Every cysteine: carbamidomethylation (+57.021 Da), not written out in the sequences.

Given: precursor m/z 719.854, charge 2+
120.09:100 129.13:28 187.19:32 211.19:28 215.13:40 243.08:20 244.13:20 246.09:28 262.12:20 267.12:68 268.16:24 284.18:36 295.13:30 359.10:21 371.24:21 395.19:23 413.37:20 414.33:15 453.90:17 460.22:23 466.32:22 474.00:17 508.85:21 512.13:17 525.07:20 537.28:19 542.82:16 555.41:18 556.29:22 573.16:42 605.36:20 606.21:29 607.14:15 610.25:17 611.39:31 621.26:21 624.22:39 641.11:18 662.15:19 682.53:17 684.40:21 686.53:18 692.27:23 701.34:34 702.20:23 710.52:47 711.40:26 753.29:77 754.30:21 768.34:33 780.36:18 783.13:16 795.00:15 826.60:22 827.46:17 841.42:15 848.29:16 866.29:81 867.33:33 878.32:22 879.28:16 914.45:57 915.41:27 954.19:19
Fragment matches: 262.12 y2, 466.32 y4, 537.28 y5, 624.22 y6, 753.29 y7, 866.29 y8, 215.13 b2, 460.22 b4, 573.16 b5, 244.13 y2-H2O, 606.21 y6-H2O, 556.29 b5-NH3, 187.19 a2, 710.52 precursor-H2O++, 120.09 imm(F), 607.14 y6-H2O iso1, 754.30 y7 iso1, 867.33 y8 iso1
Call: DVMNLLESAGFSR (prob. 0.99)
Modified residues: none | Formula: C61H99N17O21S | Theoretical neutral mass: 1437.6922 Da | Intensity explained: 39% | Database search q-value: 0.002 | Termini: one end was not made by the enzyme

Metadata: Biological source: Mus musculus. Experimental condition: material: cells; treatment: bait: wild-type EGFP-ANKRD11. The proteins had been digested by trypsin. Frag. method: HCD. Fragment m/z values are accurate only to about 0.5.